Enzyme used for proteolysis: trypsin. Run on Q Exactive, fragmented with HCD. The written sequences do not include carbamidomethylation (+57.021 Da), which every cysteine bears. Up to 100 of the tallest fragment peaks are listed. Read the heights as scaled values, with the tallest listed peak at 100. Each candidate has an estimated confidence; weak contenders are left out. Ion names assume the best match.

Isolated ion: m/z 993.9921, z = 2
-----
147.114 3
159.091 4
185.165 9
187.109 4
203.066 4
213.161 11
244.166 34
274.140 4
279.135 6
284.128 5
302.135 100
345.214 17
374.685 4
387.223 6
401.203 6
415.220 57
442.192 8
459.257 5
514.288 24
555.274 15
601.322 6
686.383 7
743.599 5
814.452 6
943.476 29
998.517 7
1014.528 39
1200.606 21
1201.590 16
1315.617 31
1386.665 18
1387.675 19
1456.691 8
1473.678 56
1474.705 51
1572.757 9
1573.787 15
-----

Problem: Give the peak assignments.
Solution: 302.135 -> b3, 415.220 -> b4, 1473.678 -> y13, 1014.528 -> y9, 244.166 -> y2, 1315.617 -> y11, 943.476 -> y8, 514.288 -> b5, 1200.606 -> y10, 1387.675 -> y12 iso1, 1386.665 -> y12, 345.214 -> y3, 213.161 -> int VL, 185.165 -> int VL-CO, 1572.757 -> y14, 1456.691 -> y13-NH3, 686.383 -> y6, 387.223 -> a4, 814.452 -> y7, 601.322 -> b6, 459.257 -> y4, 284.128 -> b3-H2O, 203.066 -> b2, 159.091 -> imm. W, 274.140 -> a3, 187.109 -> int VS, 147.114 -> y1

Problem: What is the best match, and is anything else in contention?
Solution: SDVLVSADWAEQNLNTPK - near certain, 99%